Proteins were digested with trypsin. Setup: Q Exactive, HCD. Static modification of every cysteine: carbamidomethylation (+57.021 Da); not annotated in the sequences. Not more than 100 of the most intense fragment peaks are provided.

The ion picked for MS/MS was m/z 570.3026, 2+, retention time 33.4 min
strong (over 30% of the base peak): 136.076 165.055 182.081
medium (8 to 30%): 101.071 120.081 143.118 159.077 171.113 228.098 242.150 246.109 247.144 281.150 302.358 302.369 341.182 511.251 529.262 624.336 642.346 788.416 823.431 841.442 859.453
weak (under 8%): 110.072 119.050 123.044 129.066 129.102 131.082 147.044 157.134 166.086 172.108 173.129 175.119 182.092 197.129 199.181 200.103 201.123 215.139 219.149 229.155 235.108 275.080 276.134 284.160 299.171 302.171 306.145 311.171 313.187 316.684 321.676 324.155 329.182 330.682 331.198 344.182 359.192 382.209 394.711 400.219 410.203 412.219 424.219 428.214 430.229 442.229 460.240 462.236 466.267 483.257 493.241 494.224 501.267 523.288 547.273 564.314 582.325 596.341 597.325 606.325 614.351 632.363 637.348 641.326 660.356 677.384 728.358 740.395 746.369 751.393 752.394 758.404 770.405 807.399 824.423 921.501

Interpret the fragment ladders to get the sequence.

The precursor has m/z 570.3026 and charge 2+, which gives a neutral mass of 1138.591 Da.

b series, read from the N-terminus, starting from a proton (1.007):
b2 159.077: +158.070 = tentatively A + S, or G + T, order unknown
b3 246.109: +87.032 = S
b4 359.192: +113.083 = L/I
b5 460.240: +101.048 = T
b6 547.273: +87.033 = S
b7 660.356: +113.083 = L/I
b8 788.416: +128.060 = Q
b9 859.453: +71.037 = A
Step from the last b ion to MH+ less water: 262.13 = tentatively V + Y, order unknown

Sequence with mass gaps: [158.070]SLTSLQA[262.13]. Leu and Ile weigh the same, so both are written L.

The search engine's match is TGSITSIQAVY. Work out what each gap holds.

Gap 158.070 -> TG (158.069)
Gap 262.13 -> VY (262.132)
Peptide mass: 1138.587 Da (calculated).

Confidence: 99%
What each peak is: 182.08: y1, 281.15: y2, 159.08: b2, 246.11: b3, 359.19: b4, 460.24: b5, 547.27: b6, 660.36: b7, 788.42: b8, 859.45: b9, 462.24: y4-H2O, 228.10: b3-H2O, 341.18: b4-H2O, 442.23: b5-H2O, 529.26: b6-H2O, 642.35: b7-H2O, 770.41: b8-H2O, 841.44: b9-H2O, 131.08: a2, 331.20: a4, 632.36: a7, 143.12: int AV-CO, 171.11: int AV, 172.11: int QA-CO, 173.13: int SI-CO, 197.13: int IT-H2O, 200.10: int QA, 201.12: int SI, 215.14: int IT, 242.15: int IQ, 284.16: int SIT-H2O, 299.17: int QAV, 302.17: int SIT, 311.17: int SIQ-H2O, 313.19: int IQA, 329.18: int SIQ, 400.22: int SIQA, 430.23: int TSIQ, 101.07: imm(Q), 136.08: imm(Y)